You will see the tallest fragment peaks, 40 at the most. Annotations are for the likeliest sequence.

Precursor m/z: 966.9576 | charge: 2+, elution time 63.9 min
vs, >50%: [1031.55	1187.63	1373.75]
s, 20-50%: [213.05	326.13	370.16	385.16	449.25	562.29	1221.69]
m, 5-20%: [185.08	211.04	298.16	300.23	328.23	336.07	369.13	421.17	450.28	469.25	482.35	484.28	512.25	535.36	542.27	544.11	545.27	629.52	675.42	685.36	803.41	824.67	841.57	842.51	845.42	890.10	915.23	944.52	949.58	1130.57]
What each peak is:
m/z 185.08: y1 +R(+10)
m/z 370.16: y3 +GQ
m/z 685.36: y6 +TVD
m/z 845.42: y7 +C(cam)
m/z 944.52: y8 +V
m/z 1031.55: y9 +S
m/z 1130.57: y10 +V
m/z 1187.63: y11 +G
m/z 1373.75: y12 +W
m/z 803.41: b7
m/z 542.27: b5-H2O
Proposed sequence: FSPDLWGVSVC(cam)TVDGQR(+10) 99%
Chemical formula: C78[13C]6H127N19[15N]4O27S
Monoisotopic mass: 1931.9075 Da
Mass error: -3.6 ppm
Source protein: Glutaminase kidney isoform, mitochondrial (GLS, O94925)
Neutral mass: 1931.901 Da

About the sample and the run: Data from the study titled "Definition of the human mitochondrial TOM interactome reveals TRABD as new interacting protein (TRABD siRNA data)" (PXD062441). Sampled organism(s): Homo sapiens. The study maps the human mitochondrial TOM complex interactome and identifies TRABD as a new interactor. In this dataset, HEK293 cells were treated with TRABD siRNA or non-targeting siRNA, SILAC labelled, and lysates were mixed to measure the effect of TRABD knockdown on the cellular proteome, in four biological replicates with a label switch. Recorded for this sample: strain: HEK293 Flp-In T-REx; material: whole cell lysate; medium: SILAC DMEM high glucose with 10% dialyzed FBS; time: 72 h after siRNA transfection; silac mix: TRABD siRNA versus non-targeting siRNA. Digestion was done with trypsin. Instrument: Orbitrap Ascend, HCD. Fragment tolerance: 0.5 m/z.